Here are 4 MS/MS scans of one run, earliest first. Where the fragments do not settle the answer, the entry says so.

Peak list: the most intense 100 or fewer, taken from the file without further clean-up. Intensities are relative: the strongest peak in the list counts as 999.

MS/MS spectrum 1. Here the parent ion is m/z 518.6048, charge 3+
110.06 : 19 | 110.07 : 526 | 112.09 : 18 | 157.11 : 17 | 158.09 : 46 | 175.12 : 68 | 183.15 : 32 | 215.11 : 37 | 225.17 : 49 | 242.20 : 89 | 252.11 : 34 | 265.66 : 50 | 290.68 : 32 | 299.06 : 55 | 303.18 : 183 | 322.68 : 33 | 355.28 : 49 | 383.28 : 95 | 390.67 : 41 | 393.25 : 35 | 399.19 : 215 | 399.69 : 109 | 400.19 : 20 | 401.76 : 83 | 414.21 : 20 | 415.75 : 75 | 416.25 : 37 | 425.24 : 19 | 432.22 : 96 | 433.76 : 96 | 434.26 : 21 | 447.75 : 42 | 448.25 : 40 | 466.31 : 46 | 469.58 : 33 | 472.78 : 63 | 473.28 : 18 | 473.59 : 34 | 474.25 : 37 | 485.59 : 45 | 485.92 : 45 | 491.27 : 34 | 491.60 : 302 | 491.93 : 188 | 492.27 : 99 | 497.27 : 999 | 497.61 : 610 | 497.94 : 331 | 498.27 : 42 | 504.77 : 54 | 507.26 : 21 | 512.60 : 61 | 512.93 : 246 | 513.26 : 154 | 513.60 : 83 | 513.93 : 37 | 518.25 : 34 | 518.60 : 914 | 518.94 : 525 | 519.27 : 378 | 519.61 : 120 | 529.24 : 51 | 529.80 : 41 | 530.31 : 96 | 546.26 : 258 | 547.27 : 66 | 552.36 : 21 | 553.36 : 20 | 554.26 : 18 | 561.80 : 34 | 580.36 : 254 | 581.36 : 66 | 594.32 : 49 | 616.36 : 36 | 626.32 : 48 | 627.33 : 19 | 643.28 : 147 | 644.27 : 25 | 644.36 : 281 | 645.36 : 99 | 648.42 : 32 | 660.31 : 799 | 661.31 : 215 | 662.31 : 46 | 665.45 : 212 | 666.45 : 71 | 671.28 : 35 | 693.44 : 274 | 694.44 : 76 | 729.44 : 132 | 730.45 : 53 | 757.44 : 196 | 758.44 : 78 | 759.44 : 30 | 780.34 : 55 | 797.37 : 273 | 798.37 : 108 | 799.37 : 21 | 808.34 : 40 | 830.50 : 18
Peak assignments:
175.12 → y1+ +R
303.18 → y3+ +AG
432.22 → y4+ +E
546.26 → y5+ +N
660.31 → y6+ +N
797.37 → y7+ +H
399.19 → y7++
383.28 → b3+ +RIL
530.31 → b4+ +M(ox)
265.66 → b4++
644.36 → b5+ +N
322.68 → b5++
757.44 → b6+ +L
447.75 → b7++ +H
504.77 → b8++ +N
561.80 → b9++ +N
626.32 → b10++ +E
157.11 → y1-H2O+
158.09 → y1-NH3+
215.11 → y2-NH3+
414.21 → y4-H2O+
529.24 → y5-NH3+
643.28 → y6-NH3+
780.34 → y7-NH3+
390.67 → y7-NH3++
466.31 → b4-CH4SO+
580.36 → b5-CH4SO+
627.33 → b5-NH3+
693.44 → b6-CH4SO+
830.50 → b7-CH4SO+
242.20 → a2+
355.28 → a3+
616.36 → a5+
729.44 → a6+
497.27 → p-CH4SO+++
512.60 → p-H2O+++
512.93 → p-NH3+++
518.60 → p+++
252.11 → internal HN
110.07 → Imm-H
112.09 → Imm-R-NH3
399.69 → y7++ M+1
400.19 → y7++ M+2
448.25 → b7++ M+1
497.61 → p-CH4SO+++ M+1
497.94 → p-CH4SO+++ M+2
498.27 → p-CH4SO+++ M+3
513.26 → p-NH3+++ M+1
513.60 → p-NH3+++ M+2
513.93 → p-NH3+++ M+3
518.94 → p+++ M+1
519.27 → p+++ M+2
519.61 → p+++ M+3
547.27 → y5+ M+1
581.36 → b5-CH4SO+ M+1
645.36 → b5+ M+1
661.31 → y6+ M+1
662.31 → y6+ M+2
694.44 → b6-CH4SO+ M+1
730.45 → a6+ M+1
758.44 → b6+ M+1
798.37 → y7+ M+1
799.37 → y7+ M+2
Putative peptide: RILM(ox)NLHNNEAGR
Certainty: confident
Modified residues: oxidation on M4
Cleavages seen: 9 of 12

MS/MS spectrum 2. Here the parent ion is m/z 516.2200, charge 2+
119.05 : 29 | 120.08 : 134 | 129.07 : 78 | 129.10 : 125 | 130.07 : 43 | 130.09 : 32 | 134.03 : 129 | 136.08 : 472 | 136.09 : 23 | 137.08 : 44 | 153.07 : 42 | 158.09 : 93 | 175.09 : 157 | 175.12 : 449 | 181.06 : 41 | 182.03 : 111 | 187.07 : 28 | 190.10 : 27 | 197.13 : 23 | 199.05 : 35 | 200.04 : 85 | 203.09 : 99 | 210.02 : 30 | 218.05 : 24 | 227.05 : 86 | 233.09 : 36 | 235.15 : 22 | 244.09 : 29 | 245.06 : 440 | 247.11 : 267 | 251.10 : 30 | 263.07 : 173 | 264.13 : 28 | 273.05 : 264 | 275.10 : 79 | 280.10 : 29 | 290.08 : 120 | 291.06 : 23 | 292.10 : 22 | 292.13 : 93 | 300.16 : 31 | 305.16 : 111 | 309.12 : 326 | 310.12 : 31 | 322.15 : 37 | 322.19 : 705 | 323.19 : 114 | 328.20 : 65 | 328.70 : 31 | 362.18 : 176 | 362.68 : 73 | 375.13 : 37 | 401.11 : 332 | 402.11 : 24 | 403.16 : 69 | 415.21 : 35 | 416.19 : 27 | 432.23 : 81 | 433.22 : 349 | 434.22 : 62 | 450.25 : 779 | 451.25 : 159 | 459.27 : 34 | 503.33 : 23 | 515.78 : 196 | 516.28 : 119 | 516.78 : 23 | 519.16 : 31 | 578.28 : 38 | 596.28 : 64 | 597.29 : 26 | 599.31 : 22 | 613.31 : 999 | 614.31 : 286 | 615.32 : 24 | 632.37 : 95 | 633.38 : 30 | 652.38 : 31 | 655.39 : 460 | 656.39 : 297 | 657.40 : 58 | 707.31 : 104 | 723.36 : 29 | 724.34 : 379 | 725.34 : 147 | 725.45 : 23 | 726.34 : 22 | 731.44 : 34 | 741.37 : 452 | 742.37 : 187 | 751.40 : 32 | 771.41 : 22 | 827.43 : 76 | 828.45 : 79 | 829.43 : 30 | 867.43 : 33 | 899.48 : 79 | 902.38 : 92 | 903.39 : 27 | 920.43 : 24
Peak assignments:
175.12 → y1+ +R
322.19 → y2+ +F
450.25 → y3+ +Q
613.31 → y4+ +Y
741.37 → y5+ +Q
290.08 → b2+ +EC(cam)
158.09 → y1-NH3+
305.16 → y2-NH3+
432.23 → y3-H2O+
433.22 → y3-NH3+
596.28 → y4-NH3+
724.34 → y5-NH3+
401.11 → b3-NH3+
264.13 → internal QY-CO
292.13 → internal QY
120.08 → Imm-F
136.08 → Imm-Y
137.08 → Imm-Y M+1
323.19 → y2+ M+1
402.11 → b3-NH3+ M+1
434.22 → y3-NH3+ M+1
451.25 → y3+ M+1
597.29 → y4-NH3+ M+1
614.31 → y4+ M+1
725.34 → y5-NH3+ M+1
726.34 → y5-NH3+ M+2
742.37 → y5+ M+1
Putative peptide: EC(cam)QYQFR as its M+1 isotope
Certainty: leaning
Lower-ranked matches: EC(cam)Q(deam)YQFR - doubtful

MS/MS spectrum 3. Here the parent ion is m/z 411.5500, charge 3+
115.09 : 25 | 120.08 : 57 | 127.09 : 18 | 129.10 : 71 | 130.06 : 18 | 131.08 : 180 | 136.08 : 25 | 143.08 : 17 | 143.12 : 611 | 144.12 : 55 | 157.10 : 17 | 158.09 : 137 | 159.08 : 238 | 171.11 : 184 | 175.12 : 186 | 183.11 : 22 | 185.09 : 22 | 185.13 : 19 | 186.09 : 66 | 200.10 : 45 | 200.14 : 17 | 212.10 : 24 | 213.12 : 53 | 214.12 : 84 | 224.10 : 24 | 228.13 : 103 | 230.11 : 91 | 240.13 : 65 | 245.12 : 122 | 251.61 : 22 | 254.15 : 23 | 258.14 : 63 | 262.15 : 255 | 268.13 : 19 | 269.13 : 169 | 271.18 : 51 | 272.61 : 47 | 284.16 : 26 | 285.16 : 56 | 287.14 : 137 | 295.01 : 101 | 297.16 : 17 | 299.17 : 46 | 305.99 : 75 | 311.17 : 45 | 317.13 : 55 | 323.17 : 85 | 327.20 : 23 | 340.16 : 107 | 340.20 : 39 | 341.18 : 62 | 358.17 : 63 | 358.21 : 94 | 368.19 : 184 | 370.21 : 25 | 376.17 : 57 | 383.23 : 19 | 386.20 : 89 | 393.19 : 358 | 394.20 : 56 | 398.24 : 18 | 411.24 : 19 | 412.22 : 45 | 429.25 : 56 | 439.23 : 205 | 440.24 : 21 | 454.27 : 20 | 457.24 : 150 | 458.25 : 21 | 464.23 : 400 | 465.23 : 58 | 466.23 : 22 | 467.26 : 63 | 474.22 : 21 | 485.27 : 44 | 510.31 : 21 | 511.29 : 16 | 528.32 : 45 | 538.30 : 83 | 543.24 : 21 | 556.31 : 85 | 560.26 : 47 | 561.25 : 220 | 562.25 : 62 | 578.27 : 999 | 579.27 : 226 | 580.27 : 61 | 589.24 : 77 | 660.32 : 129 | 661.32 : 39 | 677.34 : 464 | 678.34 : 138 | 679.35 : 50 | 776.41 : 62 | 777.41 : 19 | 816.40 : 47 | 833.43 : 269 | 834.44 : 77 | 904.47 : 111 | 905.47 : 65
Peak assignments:
175.12 → y1+ +R
262.15 → y2+ +S
393.19 → y3+ +M
464.23 → y4+ +A
578.27 → y5+ +N
677.34 → y6+ +V
776.41 → y7+ +V
833.43 → y8+ +G
904.47 → y9+ +A
171.11 → b2+ +AV
258.14 → b3+ +S
457.24 → b6+ +AAG
556.31 → b7+ +V
158.09 → y1-NH3+
245.12 → y2-NH3+
376.17 → y3-NH3+
224.10 → y4-NH3++
560.26 → y5-H2O+
561.25 → y5-NH3+
660.32 → y6-NH3+
816.40 → y8-NH3+
240.13 → b3-H2O+
311.17 → b4-H2O+
439.23 → b6-H2O+
538.30 → b7-H2O+
143.12 → a2+
429.25 → a6+
528.32 → a7+
115.09 → internal AA-CO
129.10 → internal GV-CO
131.08 → internal SA-CO
143.08 → internal AA
157.10 → internal GV
159.08 → internal SA
186.09 → internal NA
200.10 → internal AAG
212.10 → internal SAA-H2O
214.12 → internal VN
228.13 → internal AGV
230.11 → internal SAA
285.16 → internal VNA
287.14 → internal SAAG
299.17 → internal AAGV
317.13 → internal NAM
327.20 → internal AGVV
370.21 → internal GVVN
144.12 → a2+ M+1
394.20 → y3+ M+1
458.25 → b6+ M+1
465.23 → y4+ M+1
562.25 → y5-NH3+ M+1
579.27 → y5+ M+1
580.27 → y5+ M+2
661.32 → y6-NH3+ M+1
678.34 → y6+ M+1
679.35 → y6+ M+2
777.41 → y7+ M+1
834.44 → y8+ M+1
905.47 → y9+ M+1
Putative peptide: AVSAAGVVNAMSR
Certainty: fairly confident
Modified residues: none
Cleavages seen: 11 of 12

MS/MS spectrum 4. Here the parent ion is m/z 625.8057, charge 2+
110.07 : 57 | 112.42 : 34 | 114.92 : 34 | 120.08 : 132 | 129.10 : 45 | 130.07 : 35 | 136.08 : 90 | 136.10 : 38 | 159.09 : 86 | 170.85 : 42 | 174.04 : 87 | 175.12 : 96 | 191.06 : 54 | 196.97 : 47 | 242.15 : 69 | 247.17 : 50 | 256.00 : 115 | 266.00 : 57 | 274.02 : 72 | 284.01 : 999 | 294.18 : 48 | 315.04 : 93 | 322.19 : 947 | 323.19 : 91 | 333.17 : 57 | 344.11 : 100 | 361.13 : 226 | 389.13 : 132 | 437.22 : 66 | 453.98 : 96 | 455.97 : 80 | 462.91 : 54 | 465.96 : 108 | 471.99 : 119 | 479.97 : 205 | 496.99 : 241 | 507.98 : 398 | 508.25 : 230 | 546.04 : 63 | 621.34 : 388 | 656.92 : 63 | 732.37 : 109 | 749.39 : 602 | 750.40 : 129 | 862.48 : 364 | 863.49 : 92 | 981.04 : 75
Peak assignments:
175.12 → y1+ +R
322.19 → y2+ +F
437.22 → y3+ +D
508.25 → y4+ +A
621.34 → y5+ +L
749.39 → y6+ +Q
862.48 → y7+ +L
389.13 → b2+ +(ac)-C(cam)W
732.37 → y6-NH3+
361.13 → a2+
242.15 → internal LQ
120.08 → Imm-F
159.09 → Imm-W
323.19 → y2+ M+1
863.49 → y7+ M+1
Putative peptide: (ac)-C(cam)WLQLADFR
Certainty: confident
Modified residues: acetylation on the N-terminus and carbamidomethylation on C1
Cleavages seen: 7 of 8

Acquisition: The sample under study is from Homo sapiens. Fragmentation mode: HCD.